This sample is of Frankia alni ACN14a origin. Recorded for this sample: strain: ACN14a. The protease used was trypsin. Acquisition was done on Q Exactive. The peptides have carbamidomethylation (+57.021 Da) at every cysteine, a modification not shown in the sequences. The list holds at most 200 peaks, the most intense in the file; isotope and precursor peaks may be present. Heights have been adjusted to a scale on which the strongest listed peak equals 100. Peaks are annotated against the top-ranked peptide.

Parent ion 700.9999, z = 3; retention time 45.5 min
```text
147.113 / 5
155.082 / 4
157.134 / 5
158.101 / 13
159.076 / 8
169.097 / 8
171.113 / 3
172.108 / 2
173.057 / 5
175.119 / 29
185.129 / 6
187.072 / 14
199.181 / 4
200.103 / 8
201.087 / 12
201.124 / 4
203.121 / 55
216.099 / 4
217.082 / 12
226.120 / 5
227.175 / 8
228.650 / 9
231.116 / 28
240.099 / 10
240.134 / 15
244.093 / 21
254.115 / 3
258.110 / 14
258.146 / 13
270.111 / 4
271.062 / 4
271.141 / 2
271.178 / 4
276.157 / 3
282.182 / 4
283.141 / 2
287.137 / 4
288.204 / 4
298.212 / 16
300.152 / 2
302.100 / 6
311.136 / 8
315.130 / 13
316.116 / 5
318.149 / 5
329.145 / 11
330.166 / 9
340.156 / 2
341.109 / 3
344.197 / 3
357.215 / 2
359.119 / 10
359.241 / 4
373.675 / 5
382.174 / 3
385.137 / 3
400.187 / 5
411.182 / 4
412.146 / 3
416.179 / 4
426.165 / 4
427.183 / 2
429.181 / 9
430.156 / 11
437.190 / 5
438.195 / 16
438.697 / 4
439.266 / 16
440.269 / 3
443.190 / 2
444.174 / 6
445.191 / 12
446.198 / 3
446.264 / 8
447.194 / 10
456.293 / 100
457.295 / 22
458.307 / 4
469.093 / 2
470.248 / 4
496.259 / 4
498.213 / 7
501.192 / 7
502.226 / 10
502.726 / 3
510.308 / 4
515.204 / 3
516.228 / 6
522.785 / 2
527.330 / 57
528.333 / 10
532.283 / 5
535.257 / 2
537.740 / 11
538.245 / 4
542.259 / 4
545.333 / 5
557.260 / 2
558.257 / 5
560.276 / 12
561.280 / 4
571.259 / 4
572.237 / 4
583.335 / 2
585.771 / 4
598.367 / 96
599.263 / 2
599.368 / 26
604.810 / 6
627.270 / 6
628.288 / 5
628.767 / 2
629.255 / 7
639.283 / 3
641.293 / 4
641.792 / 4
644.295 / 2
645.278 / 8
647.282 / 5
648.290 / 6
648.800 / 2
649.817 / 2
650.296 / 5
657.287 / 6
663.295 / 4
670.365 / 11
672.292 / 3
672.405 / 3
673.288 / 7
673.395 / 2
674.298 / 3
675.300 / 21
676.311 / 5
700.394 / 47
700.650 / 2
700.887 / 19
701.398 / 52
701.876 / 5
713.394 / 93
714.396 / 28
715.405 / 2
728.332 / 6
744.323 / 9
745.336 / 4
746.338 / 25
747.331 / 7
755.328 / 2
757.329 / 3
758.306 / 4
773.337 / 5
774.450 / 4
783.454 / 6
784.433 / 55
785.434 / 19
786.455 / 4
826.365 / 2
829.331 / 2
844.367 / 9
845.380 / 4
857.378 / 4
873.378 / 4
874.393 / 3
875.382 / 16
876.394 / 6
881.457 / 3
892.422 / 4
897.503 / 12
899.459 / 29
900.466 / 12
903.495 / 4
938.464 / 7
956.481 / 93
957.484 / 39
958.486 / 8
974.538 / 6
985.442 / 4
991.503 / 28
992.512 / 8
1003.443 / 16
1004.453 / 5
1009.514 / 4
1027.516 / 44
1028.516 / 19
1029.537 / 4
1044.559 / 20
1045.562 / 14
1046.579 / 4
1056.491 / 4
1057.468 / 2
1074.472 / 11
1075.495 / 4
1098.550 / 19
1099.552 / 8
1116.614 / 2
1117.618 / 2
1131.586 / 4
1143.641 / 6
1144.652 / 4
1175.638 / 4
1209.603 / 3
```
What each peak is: 175.119 [y1], 288.204 [y2], 359.241 [y3], 456.293 [y4], 228.650 [y4++], 527.330 [y5], 598.367 [y6], 713.394 [y7], 784.433 [y8], 899.459 [y9], 956.481 [y10], 1027.516 [y11], 1098.550 [y12], 892.422 [y18++], 231.116 [b2], 318.149 [b3], 447.194 [b4], 560.276 [b5], 675.300 [b6], 746.338 [b7], 875.382 [b8], 1003.443 [b9], 1074.472 [b10], 271.178 [y2-NH3], 439.266 [y4-NH3], 510.308 [y5-NH3], 881.457 [y9-H2O], 938.464 [y10-H2O], 1009.514 [y11-H2O], 604.810 [y13-H2O++], 429.181 [b4-H2O], 542.259 [b5-H2O], 657.287 [b6-H2O], 728.332 [b7-H2O], 857.378 [b8-H2O], 203.121 [a2], 532.283 [a5], 159.076 [DA-CO internal], 169.097 [AP internal], 172.108 [QA-CO internal], 173.057 [GD internal], 187.072 [DA internal], 200.103 [QA internal], 201.087 [AE internal], 217.082 [SE internal], 240.099 [EQ-H2O internal], 240.134 [AAP internal], 244.093 [AGD internal], 258.110 [EQ internal], 271.141 [QAA internal], 282.182 [PAL internal], 302.100 [DAD internal], 311.136 [AEQ-H2O internal], 315.130 [AAGD internal], 316.116 [DAE internal], 329.145 [AEQ internal], 330.166 [SEL internal], 359.119 [GDAD internal], 444.174 [DAEQ internal], 445.191 [SELD internal], 440.269 [y4-NH3 isotope], 446.198 [SELD internal isotope], 457.295 [y4 isotope], 528.333 [y5 isotope], 561.280 [b5 isotope], 599.368 [y6 isotope], 714.396 [y7 isotope], 715.405 [y7 2nd isotope], 785.434 [y8 isotope], 900.466 [y9 isotope], 957.484 [y10 isotope], 958.486 [y10 2nd isotope], 1004.453 [b9 isotope], 1028.516 [y11 isotope], 1099.552 [y12 isotope]
Sequence: MVSELDAEQAAGDADAAPALR
Confidence: 99%
Elemental formula: C86H141N25O34S
Intensity explained: 64%
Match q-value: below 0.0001
Source protein: Leucine-binding protein domain-containing protein (FRAAL5631, Q0RE48)
Protein positions: 308-328
Neutral mass: 2099.978 Da
Apparently also in the isolation window: LAVAAAETVAASAVR, 2+, precursor 700.40. Ions: 185.129 [b2], 673.395 [y7], 774.450 [y8], 897.503 [b10], 903.495 [y9], 1045.562 [y11]